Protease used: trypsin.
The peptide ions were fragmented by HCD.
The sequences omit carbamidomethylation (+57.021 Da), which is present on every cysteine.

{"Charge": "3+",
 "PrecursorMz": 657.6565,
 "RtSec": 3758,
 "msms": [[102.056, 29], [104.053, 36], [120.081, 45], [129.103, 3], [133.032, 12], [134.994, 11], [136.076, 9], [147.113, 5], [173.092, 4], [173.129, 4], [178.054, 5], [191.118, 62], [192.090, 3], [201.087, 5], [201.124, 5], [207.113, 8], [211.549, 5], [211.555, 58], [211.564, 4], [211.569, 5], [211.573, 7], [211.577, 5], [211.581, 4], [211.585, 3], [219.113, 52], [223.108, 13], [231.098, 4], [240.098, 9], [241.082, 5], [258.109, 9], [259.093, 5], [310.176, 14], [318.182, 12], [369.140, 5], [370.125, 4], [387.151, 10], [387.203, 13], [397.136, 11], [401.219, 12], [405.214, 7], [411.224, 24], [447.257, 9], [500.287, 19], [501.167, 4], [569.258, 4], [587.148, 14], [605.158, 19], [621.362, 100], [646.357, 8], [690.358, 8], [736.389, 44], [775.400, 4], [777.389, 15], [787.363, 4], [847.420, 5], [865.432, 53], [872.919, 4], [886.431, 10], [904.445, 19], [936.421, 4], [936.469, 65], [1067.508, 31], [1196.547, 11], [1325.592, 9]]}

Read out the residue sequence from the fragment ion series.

The neutral mass calculated from the precursor m/z 657.6565 and charge 3+ is 1969.948 Da.

Starting from water plus a proton (19.018), the y series reads from the C-terminus:
y1 147.113: +128.095 = K
y2 310.176: +163.063 = Y
y3 411.224: +101.048 = T
y5 621.362: +210.138 = a gap that fits L/I + P (order open)
y6 736.389: +115.027 = D
y7 865.432: +129.043 = E
y8 936.469: +71.037 = A
y9 1067.508: +131.039 = M
y10 1196.547: +129.039 = E
y11 1325.592: +129.045 = E
End of the y ladder to MH+: 645.36 = residues not identified by this step

b series from the N-terminal end, starting value H+ (1.007):
b2 219.113: +218.106 = a gap that fits A + F (order open)
b3 318.182: +99.069 = V
b4 405.214: +87.032 = S
b6 646.357: +241.143 = a gap that fits L/I + Q (order open)
b7 775.400: +129.043 = E
b8 904.445: +129.045 = E

The steps fix {218.106}VS{241.143}EEMAED{210.138}TYK, where a mass stands for residues that they leave open.

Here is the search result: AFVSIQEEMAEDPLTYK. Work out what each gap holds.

AF weighs 218.106, for the gap of 218.106.
IQ weighs 241.143, for the gap of 241.143.
PL weighs 210.137, for the gap of 210.138.
Whole peptide: calculated 1969.934 Da, measured 1969.948.

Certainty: 0.99
Matched peaks: y_1 at 147.11 | y_2 at 310.18 | y_3 at 411.22 | y_5 at 621.36 | y_6 at 736.39 | y_7 at 865.43 | y_8 at 936.47 | y_9 at 1067.51 | y_10 at 1196.55 | y_11 at 1325.59 | b_2 at 219.11 | b_3 at 318.18 | b_4 at 405.21 | b_6 at 646.36 | b_7 at 775.40 | b_8 at 904.45 | y_1-18 at 129.10 | y_7-18 at 847.42 | b_4-18 at 387.20 | b_5-18 at 500.29 | b_8-18 at 886.43 | a_2 at 191.12 | internal-AE-28 at 173.09 | internal-SI-28 at 173.13 | internal-AE at 201.09 | internal-SI at 201.12 | internal-EE-28 at 231.10 | internal-QE-18 at 240.10 | internal-EE-18 at 241.08 | internal-QE at 258.11 | internal-EE at 259.09 | internal-QEE-18 at 369.14 | internal-QEE at 387.15 | E immonium at 102.06 | M immonium at 104.05 | F immonium at 120.08 | Y immonium at 136.08